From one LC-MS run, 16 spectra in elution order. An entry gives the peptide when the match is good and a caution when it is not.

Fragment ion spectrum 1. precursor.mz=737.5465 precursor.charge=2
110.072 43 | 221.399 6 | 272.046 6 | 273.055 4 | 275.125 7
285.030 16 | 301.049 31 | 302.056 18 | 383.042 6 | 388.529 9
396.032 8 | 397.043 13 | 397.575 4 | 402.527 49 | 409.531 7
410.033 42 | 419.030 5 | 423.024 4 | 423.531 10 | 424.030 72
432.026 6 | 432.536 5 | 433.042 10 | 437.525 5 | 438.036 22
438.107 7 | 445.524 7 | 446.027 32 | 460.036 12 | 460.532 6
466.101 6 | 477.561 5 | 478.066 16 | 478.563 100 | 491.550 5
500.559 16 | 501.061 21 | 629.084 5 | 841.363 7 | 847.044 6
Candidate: not identified
Observed mass: 1473.078 Da

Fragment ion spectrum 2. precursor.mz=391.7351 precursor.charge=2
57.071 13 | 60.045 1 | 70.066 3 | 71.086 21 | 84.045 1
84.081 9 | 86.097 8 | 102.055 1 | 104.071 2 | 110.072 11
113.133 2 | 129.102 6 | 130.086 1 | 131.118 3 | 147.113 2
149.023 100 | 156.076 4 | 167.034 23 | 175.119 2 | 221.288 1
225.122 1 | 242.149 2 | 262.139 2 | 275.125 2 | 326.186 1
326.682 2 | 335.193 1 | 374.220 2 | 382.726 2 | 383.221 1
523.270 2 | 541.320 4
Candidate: not identified
Observed mass: 781.456 Da

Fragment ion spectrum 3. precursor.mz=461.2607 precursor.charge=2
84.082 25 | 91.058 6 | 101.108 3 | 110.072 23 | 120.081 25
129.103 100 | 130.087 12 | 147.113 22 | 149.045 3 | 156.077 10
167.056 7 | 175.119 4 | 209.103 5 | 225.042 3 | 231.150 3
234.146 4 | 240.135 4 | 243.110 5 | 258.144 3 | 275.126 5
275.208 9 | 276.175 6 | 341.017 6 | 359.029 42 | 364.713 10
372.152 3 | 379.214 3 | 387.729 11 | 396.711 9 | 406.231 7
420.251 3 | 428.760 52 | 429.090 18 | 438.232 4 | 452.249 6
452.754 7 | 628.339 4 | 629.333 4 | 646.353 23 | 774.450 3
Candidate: FKNQEKK [likely, 70%] or anything else [long shot, 30%]
Observed mass: 920.507 Da
Labelled peaks: y1-H2O+ at 129.103 | immonium K-NH3 at 84.082 | immonium F at 120.081 | y5+ at 646.353 | y1+ at 147.113 | y1-NH3+ at 130.087 | y6++ at 387.729 | y2+ at 275.208 | p-NH3++ at 452.754 | b2+ at 276.175 | y5-NH3+ at 629.333 | y5-H2O+ at 628.339 | internal-NQE at 372.152 | y6+ at 774.450 | y6-NH3++ at 379.214 | immonium K at 101.108 | y4-NH3++ at 258.144

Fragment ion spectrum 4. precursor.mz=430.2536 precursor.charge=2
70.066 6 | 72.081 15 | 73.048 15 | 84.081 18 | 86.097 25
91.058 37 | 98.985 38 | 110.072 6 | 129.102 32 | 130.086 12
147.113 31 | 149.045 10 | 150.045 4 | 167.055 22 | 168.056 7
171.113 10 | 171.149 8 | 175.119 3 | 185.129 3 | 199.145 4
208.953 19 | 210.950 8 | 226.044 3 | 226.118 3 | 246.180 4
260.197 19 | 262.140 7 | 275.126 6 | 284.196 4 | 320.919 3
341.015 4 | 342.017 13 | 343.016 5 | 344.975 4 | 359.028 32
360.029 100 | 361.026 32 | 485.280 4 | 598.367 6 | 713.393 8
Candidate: IRQSIDK [long shot, 35%] or RQTVLDK [long shot, 5%] or anything else [toss-up, 60%]
Observed mass: 858.493 Da
Labelled peaks under the best match: y1-H2O+ at 129.102 | y1+ at 147.113 | immonium L/I at 86.097 | immonium K-NH3 at 84.081 | y1-NH3+ at 130.086 | b6+ at 713.393 | y2+ at 262.140 | b5+ at 598.367 | b4+ at 485.280

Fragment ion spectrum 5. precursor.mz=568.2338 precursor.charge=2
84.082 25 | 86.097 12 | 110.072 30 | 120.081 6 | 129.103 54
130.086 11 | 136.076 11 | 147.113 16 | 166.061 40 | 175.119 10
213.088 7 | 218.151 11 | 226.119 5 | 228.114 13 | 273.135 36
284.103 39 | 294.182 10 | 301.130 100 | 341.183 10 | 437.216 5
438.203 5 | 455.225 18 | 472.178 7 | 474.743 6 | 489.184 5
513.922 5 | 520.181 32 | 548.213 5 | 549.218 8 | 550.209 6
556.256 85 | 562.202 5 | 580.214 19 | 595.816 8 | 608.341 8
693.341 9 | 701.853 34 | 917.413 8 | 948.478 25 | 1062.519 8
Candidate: unknown
Observed mass: 1134.453 Da

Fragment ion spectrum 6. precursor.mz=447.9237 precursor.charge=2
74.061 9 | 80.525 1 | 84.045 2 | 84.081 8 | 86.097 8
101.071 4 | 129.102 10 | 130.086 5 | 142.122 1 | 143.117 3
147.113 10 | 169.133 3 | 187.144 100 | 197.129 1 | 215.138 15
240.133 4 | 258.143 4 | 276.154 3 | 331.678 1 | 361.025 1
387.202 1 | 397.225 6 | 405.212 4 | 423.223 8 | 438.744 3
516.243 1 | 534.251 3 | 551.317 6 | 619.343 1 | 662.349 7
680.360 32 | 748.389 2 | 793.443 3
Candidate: no peptide assigned
Observed mass: 893.833 Da
Seems to contain ions of: TIEKFEK [z=2] - y1+ at 147.113 | b2+ at 215.138 | y2+ at 276.154 | y3+ at 423.223 | y4+ at 551.317 | b5+ at 619.343 | y5+ at 680.360 | b6+ at 748.389 | y6+ at 793.443

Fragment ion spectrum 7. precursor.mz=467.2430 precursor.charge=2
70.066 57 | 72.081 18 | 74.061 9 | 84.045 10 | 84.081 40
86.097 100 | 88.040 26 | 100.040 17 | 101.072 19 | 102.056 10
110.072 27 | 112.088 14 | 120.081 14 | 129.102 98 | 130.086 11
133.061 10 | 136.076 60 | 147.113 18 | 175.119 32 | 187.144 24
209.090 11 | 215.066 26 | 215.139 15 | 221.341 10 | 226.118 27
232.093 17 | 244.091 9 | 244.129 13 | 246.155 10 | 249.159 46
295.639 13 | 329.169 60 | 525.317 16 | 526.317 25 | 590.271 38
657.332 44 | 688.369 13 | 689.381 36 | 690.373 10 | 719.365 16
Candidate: not identified
Observed mass: 932.471 Da

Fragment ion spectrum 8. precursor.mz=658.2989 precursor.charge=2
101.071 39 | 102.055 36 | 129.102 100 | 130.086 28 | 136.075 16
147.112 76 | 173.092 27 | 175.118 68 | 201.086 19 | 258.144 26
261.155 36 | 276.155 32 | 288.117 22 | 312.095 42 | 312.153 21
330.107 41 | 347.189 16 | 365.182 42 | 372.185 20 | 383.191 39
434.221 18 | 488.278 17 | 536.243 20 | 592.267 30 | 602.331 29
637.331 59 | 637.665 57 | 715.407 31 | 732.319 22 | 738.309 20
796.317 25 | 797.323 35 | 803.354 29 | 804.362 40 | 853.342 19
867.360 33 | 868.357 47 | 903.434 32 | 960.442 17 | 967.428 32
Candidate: unidentified
Observed mass: 1314.583 Da

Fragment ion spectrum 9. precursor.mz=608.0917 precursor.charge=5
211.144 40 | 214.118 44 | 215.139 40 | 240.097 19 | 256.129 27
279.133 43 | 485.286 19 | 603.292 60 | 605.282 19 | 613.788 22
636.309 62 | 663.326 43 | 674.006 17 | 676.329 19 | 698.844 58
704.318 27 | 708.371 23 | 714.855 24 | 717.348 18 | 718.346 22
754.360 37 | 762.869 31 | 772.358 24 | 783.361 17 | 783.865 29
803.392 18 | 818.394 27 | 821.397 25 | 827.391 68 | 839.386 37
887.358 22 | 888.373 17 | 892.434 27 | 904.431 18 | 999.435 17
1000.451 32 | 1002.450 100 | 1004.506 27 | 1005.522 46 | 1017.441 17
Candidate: no confident match
Observed mass: 3035.422 Da

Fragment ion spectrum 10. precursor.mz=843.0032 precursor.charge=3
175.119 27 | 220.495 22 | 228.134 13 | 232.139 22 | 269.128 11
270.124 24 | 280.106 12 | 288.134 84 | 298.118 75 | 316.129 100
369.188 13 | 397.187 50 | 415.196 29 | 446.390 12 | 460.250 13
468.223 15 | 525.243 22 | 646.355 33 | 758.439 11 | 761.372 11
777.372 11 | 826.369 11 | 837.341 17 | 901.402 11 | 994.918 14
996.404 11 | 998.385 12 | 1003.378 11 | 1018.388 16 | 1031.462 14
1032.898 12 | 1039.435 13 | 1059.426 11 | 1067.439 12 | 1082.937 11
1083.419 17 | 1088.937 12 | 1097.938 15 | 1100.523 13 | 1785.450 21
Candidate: none found
Observed mass: 2525.988 Da

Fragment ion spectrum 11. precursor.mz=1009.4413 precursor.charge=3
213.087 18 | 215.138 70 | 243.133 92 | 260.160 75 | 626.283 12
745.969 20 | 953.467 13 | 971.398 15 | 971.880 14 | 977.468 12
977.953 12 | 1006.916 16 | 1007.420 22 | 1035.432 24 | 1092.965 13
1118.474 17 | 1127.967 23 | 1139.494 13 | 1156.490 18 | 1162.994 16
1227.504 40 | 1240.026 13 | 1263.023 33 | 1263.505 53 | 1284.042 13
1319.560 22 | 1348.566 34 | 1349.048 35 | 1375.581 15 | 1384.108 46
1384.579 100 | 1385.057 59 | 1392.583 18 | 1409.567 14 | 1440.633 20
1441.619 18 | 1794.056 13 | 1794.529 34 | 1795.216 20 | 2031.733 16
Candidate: IEPDMMGVEHGFETASHEGEAGPSAEALQ [very likely, 90%]
Modifications: none
Molecular formula: C127H192N34O48S2
Bond coverage: 8 of 28
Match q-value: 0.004
From protein: Nucleus accumbens-associated protein 1 (NACC1, Q96RE7)
Protein positions: 499-527
Observed mass: 3025.302 Da
Labelled peaks: b2+ at 243.133 | y2+ at 260.160 | a2+ at 215.138 | b27++ at 1384.108 | b26++ at 1348.566 | b21++ at 1127.967 | b28++ at 1440.633 | b22++ at 1156.490 | y27++ at 1392.583 | y22-NH3++ at 1118.474 | b25++ at 1284.042 | b10+ at 1139.494

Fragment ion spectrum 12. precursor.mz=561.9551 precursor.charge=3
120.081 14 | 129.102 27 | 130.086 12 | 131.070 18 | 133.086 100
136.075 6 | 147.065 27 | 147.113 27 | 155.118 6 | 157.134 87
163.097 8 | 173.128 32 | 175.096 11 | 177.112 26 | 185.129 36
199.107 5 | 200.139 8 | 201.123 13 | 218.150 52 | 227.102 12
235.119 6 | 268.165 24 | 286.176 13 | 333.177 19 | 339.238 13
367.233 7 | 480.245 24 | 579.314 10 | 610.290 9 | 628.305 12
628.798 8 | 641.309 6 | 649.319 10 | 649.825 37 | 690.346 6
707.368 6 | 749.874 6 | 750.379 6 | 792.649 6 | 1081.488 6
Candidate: no confident match
Observed mass: 1682.843 Da

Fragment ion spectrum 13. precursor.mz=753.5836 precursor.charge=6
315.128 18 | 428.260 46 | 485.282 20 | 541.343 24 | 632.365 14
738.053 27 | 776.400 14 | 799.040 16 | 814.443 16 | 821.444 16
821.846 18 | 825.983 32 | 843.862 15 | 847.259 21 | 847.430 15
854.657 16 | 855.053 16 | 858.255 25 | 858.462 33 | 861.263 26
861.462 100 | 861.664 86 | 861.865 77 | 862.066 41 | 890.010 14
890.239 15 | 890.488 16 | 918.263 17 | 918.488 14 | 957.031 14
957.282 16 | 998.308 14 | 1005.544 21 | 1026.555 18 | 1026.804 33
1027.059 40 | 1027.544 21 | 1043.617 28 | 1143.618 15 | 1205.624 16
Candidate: unassigned
Observed mass: 4515.458 Da

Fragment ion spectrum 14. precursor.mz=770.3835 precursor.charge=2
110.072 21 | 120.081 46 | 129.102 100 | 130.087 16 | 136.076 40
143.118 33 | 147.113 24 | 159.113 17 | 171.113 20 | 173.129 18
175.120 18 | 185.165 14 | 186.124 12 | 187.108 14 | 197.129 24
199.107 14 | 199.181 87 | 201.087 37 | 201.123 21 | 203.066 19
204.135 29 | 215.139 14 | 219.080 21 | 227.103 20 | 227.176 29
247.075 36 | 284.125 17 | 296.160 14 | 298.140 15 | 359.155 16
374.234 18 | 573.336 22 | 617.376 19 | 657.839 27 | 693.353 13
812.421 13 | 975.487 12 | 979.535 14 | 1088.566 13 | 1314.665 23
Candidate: not identified
Observed mass: 1538.752 Da

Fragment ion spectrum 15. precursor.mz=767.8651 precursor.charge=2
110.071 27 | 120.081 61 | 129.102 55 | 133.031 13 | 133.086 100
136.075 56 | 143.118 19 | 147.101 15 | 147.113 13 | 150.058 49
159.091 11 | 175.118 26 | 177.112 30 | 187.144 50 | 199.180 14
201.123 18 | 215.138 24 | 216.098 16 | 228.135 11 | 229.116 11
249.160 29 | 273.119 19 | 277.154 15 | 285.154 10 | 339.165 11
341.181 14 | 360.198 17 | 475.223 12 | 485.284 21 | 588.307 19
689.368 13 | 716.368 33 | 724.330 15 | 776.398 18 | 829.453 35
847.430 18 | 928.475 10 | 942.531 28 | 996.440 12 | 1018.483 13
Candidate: LYDGFQYLTNGIM [likely, 70%] or anything else [long shot, 30%]
Observed mass: 1533.716 Da
Labelled peaks: immonium F at 120.081 | immonium Y at 136.075 | y1+ at 150.058 | a2+ at 249.160 | internal-TNG at 273.119 | b6+ at 724.330 | b2+ at 277.154 | internal-NGI at 285.154

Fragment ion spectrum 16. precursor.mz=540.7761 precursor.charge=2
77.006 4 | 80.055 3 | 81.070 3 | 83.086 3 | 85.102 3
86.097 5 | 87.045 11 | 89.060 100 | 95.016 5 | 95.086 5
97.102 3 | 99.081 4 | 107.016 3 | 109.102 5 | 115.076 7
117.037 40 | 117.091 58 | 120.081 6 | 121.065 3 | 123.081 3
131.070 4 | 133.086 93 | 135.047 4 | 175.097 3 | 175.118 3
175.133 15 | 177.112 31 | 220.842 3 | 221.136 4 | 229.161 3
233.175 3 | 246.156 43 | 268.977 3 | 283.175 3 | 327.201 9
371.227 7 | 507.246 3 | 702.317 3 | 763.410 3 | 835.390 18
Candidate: unassigned
Observed mass: 1079.538 Da

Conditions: Material from Homo sapiens was analysed. Sample details: strain: HEK293; material: cell lysate; extract: GFP-Trap affinity pull-down. The digest was prepared with trypsin. Fragment spectra were generated by HCD and measured on Q Exactive HF-X.